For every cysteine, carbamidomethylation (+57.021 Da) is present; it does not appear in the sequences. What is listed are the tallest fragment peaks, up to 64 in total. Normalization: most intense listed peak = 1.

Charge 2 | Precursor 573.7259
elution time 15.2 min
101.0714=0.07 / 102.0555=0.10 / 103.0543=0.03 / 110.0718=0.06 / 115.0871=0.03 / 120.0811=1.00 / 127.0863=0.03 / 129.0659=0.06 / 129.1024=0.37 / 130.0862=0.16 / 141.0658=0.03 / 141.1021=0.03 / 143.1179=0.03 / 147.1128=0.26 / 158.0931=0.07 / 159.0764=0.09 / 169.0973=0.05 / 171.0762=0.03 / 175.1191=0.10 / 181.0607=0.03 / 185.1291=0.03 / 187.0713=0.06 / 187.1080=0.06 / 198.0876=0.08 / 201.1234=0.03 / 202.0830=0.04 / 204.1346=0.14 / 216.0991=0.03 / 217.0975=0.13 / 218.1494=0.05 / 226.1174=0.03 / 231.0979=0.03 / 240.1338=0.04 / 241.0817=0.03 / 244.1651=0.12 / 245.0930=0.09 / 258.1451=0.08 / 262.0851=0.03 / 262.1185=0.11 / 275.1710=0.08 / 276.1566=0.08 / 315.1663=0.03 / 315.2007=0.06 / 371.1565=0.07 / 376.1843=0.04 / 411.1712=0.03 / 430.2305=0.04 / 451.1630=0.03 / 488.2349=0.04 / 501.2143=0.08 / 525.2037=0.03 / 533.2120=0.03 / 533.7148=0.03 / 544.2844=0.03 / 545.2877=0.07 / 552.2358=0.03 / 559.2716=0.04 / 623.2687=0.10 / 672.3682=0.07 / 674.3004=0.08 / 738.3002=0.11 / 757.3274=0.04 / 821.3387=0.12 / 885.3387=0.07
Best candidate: FNM[+15.9949]DAM[+15.9949]EEK
Estimated confidence: 0.99
Alternative assignments: none close
Chemical formula: C46H71N11O19S2; Precursor mass error: +0.3 ppm; Bonds covered: 6 of 8; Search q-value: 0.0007; Protein's organism: Chlorella vulgaris; Observed mass: 1145.437 Da; Residues whose order the peaks leave open: F1-N2, M6-E7
Fragment ions: 102.0555 imm. E, 120.0811 imm. F, 129.1024 y1-H2O+, 130.0862 y1-NH3+, 147.1128 y1+, 245.0930 b2-NH3+, 258.1451 y2-H2O+, 262.1185 b2+, 276.1566 y2+, 488.2349 y4-CH4SO+, 552.2358 y4+, 559.2716 y5-CH4SO+, 623.2687 y5+, 674.3004 y6-CH4SO+, 738.3002 y6+, 821.3387 y7-CH4SO+, 885.3387 y7+

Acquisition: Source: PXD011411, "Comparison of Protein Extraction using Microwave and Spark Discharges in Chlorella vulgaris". In terms of species, the sample is from Chlorella vulgaris. Digest: trypsin. Which instrument and fragmentation? Q Exactive and HCD.